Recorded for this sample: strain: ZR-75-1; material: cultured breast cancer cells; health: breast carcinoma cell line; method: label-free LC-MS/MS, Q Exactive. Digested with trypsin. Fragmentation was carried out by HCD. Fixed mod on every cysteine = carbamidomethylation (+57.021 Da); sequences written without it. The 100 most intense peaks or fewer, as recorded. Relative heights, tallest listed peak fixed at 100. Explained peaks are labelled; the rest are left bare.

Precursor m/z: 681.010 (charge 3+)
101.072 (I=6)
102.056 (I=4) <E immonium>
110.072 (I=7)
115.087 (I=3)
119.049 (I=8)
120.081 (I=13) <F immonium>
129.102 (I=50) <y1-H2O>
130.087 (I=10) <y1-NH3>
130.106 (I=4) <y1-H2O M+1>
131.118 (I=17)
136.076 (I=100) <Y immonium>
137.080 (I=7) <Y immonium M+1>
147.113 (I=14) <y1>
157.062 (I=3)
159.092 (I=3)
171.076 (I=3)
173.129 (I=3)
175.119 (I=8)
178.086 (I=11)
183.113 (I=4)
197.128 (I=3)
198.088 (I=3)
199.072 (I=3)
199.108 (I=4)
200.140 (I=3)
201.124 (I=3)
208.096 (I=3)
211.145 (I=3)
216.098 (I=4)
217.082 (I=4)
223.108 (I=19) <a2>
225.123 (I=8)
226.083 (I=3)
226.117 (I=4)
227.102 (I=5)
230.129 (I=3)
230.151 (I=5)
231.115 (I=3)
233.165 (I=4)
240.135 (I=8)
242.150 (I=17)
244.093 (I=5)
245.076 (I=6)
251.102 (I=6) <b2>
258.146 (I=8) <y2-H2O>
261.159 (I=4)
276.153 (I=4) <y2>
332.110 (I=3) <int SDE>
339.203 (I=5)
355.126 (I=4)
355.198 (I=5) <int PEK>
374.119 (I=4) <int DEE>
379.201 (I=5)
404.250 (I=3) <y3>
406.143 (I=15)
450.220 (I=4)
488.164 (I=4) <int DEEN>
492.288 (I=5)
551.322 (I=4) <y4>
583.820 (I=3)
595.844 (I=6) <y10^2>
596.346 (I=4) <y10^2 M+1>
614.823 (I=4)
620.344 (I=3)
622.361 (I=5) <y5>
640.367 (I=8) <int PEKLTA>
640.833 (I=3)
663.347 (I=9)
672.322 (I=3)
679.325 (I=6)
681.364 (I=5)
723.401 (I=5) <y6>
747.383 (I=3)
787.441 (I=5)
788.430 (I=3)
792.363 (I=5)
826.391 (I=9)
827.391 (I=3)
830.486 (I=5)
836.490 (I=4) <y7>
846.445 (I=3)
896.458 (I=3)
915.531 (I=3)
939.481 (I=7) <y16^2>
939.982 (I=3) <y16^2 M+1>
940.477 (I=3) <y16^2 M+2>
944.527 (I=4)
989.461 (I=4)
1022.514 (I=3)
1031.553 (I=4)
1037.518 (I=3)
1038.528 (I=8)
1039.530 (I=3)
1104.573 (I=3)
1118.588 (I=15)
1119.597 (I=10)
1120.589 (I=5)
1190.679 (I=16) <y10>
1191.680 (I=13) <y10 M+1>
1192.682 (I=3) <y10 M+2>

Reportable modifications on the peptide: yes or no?
No, none.

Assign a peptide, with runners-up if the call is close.
YSDEENLPEKLTAFKEK
Probability: 99%
Other possibilities: nothing close

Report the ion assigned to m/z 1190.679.
The ion y10 gives the peak at m/z 1190.679; it corresponds to the last 10 residues (PEKLTAFKEK), charge 1+.

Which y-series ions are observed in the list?
y1, y2, y3, y4, y5, y6, y7, y10 and y16.

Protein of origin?
Allograft inflammatory factor 1-like (AIF1L, Q9BQI0), residues 39 to 55.

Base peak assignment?
The ion at m/z 136.076 is Y immonium, corresponding to the immonium ion of tyrosine.